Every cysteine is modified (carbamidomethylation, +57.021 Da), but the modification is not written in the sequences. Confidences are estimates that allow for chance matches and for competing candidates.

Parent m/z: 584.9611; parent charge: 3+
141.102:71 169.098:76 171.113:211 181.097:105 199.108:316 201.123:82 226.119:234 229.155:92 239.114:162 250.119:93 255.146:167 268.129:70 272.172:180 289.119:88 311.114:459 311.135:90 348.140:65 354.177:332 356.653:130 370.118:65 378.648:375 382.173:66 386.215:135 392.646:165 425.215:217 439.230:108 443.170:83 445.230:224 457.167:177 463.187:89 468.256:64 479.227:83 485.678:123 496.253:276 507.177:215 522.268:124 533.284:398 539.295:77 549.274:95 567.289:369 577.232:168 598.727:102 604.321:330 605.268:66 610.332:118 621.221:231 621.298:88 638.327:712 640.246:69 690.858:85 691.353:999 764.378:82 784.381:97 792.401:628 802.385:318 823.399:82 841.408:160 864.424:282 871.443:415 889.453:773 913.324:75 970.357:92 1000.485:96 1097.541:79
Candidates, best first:
1) APQQAAAPEPTSAFNPR 99%
PTMs: none; Chemical formula: C76H117N23O25; Calculated mass: 1751.8591 Da; Intensity explained: 65%; Bonds covered: 12 of 16
Peak labels:
a2	141.10
b2	169.10
internal PT-CO	171.11
internal PT-H2O	181.10
internal PT	199.11
internal PQ	226.12
y2-NH3	255.15
y2	272.17
internal PQQ	354.18
y3	386.22
b4	425.22
y8^2	445.23
a5	468.26
b5-NH3	479.23
b5	496.25
y4	533.28
a6	539.30
b6-H2O	549.27
b6	567.29
y5	604.32
a7	610.33
b7-NH3	621.30
b7	638.33
y6	691.35
y15-NH3^2	784.38
y7	792.40
b9	864.42
y8-H2O	871.44
y8	889.45
y9-H2O	1000.49
y10-H2O	1097.54

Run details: Digestion enzyme: none used. For these measurements the instrument was Q Exactive.